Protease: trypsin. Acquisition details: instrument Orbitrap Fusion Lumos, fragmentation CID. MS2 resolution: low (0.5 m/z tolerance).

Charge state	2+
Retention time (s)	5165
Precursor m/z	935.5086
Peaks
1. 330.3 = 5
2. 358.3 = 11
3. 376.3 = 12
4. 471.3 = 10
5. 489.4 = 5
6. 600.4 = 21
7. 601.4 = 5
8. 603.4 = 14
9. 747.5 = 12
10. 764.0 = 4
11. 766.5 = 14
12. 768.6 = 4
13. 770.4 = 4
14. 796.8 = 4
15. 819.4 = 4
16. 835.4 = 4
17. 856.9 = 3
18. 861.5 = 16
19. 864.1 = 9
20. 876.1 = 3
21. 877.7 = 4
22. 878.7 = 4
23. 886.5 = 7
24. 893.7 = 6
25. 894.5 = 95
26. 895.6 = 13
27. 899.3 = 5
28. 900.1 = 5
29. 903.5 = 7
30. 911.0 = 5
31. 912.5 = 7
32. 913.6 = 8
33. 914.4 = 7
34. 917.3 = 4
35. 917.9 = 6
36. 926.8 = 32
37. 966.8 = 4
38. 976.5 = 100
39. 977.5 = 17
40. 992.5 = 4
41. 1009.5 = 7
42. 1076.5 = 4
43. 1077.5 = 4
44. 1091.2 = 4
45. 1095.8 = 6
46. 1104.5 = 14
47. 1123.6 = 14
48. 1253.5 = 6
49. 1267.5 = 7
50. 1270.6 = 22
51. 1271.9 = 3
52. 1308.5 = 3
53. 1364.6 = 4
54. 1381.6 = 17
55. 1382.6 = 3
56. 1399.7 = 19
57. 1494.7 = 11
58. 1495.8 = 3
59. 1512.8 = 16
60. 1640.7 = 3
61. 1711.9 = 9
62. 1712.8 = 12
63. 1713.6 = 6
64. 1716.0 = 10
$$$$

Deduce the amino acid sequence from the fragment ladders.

Precursor: m/z 935.5086; charge: 2+; neutral mass: 1869.003 Da.

The y series is read from the C-terminus and starts from water plus a proton (19.018):
y1 376.3: +357.3 = K(+229.16)
y2 489.4: +113.1 = L/I
y3 603.4: +114.0 = N
y4 766.5: +163.1 = Y
y? 894.5: +128.0 = tentatively Q, or A + G, order unknown
y? 1009.5: +115.0 = D
y? 1123.6: +114.1 = N
y? 1270.6: +147.0 = F
y? 1399.7: +129.1 = E
y? 1512.8: +113.1 = L/I
The last y ion falls 357.2 short of MH+, which corresponds to Q with the terminal +229.16

b series read N-terminus first; origin at a proton (1.007):
b1 358.3: +357.3 = Q with the terminal +229.16
b2 471.3: +113.0 = L/I
b3 600.4: +129.1 = E
b4 747.5: +147.1 = F
b5 861.5: +114.0 = N
b6 976.5: +115.0 = D
b? 1104.5: +128.0 = tentatively Q, or A + G, order unknown
b? 1267.5: +163.0 = Y
b? 1381.6: +114.1 = N
b? 1494.7: +113.1 = L/I
MH+ less water exceeds the last b ion by 357.3, corresponding to K(+229.16)

Reading, N- to C-terminus: [TMT6plex]-QLEFND(128.0 Da)YNLK[TMT6plex] (unresolved stretches are given as masses). Read L as L or I.

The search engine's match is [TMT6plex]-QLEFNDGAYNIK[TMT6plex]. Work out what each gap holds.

GA weighs 128.059, for the gap of 128.0.
Total: 1869.004 Da calculated, 1869.003 Da from the precursor.

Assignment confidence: confident, 99%
Peak assignments: [(330.3, "a1"), (358.3, "b1"), (376.3, "y1"), (471.3, "b2"), (489.4, "y2"), (600.4, "b3"), (601.4, "b3 isotope"), (603.4, "y3"), (747.5, "b4"), (766.5, "y4"), (861.5, "b5"), (894.5, "y6"), (895.6, "y6 isotope"), (926.8, "precursor-H2O^2+"), (976.5, "b6"), (977.5, "b6 isotope"), (992.5, "y7-NH3"), (1009.5, "y7"), (1076.5, "a8"), (1104.5, "b8"), (1123.6, "y8"), (1253.5, "y9-NH3"), (1267.5, "b9"), (1270.6, "y9"), (1364.6, "b10-NH3"), (1381.6, "b10"), (1399.7, "y10"), (1494.7, "b11"), (1512.8, "y11")]